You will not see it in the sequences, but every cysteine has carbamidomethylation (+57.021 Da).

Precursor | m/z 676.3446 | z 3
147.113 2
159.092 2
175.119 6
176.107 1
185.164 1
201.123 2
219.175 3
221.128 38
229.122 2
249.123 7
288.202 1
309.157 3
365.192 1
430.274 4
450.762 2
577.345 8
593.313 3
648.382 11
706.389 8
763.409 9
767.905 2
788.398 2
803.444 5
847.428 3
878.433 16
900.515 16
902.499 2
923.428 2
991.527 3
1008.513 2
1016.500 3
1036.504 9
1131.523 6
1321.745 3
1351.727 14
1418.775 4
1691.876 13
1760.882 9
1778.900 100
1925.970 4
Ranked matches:
  TFSSADRASLIDDAFALAR (99%)
Modified residues: none | Mass error: +0.0 ppm | Protein: Glutamyl aminopeptidase (ENPEP, Q07075) | Taxon: Homo sapiens | Order taken from the database: S4-D6, R7-S9, A16-A18
Identified fragments:
- y1+, 175.119
- y4+, 430.274
- y5+, 577.345
- y6+, 648.382
- y7+, 763.409
- y8+, 878.433
- y9+, 991.527
- y13+, 1418.775
- y16+, 1691.876
- y17+, 1778.900
- y18+, 1925.970
- b2+, 249.123
- b9+, 923.428
- b10+, 1036.504
- y17-H2O+, 1760.882
- a2+, 221.128
- a10+, 1008.513
- internal SL, 201.123

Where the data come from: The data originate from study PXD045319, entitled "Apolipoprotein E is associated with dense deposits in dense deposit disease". Taxon: Homo sapiens. The sample: material: laser-microdissected glomeruli (FFPE kidney biopsy); clinical group: C3 glomerulonephritis. Digestion: trypsin.